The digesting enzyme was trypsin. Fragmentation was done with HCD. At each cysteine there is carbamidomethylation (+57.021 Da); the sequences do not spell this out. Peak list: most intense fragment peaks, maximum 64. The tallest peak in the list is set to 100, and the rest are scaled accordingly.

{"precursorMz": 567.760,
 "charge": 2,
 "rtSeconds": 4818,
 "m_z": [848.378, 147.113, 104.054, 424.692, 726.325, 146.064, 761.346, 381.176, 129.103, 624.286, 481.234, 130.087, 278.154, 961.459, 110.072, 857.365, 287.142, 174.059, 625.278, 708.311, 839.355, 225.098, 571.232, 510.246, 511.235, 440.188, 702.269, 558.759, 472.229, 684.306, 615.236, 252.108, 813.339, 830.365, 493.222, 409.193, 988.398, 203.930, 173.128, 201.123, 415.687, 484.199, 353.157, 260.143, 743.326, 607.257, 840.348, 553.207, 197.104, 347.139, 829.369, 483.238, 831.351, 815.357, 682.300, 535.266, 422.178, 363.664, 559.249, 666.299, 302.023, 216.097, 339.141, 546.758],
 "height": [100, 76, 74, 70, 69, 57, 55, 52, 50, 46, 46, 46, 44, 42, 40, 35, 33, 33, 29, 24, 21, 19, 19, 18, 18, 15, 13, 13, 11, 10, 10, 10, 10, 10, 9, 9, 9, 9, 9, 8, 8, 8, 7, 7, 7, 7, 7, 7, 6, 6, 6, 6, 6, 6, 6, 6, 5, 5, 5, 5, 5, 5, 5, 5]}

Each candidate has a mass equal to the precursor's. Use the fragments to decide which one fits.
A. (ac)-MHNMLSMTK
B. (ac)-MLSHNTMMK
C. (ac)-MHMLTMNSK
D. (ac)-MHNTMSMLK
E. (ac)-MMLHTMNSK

(ac)-MLSHNTMMK, option B. Matched fragment ions of the b and y series: 5 for A, 19 for B, 5 for C, 5 for D and 5 for E.

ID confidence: confident
Ion assignments: y1 +K 147.11; y2 +M 278.15; y3 +M 409.19; y4 +T 510.25; y5 +N 624.29; y6 +H 761.35; y6^2 381.18; y7 +S 848.38; y7^2 424.69; y8 +L 961.46; y8^2 481.23; b1 +(ac)-M 174.06; b2 +L 287.14; b4 +SH 511.24; b5 +N 625.28; b6 +T 726.33; b6^2 363.66; b7 +M 857.37; b8 +M 988.40; y1-H2O 129.10; y1-NH3 130.09; y2-H2O 260.14; y7-H2O 830.37; y7-NH3 831.35; y7-H2O^2 415.69; y8-H2O^2 472.23; b4-H2O 493.22; b6-H2O 708.31; b7-H2O 839.36; a1 146.06; a4 483.24; a7 829.37; p-H2O^2 558.76; p-NH3^2 559.25; internal LS-CO 173.13; internal SH-CO 197.10; internal LS 201.12; internal NT 216.10; internal SH 225.10; internal HN 252.11; internal SHN 339.14; internal NTM 347.14; internal HNT 353.16; internal SHNT 440.19; internal HNTM 484.20; imm M 104.05; imm H 110.07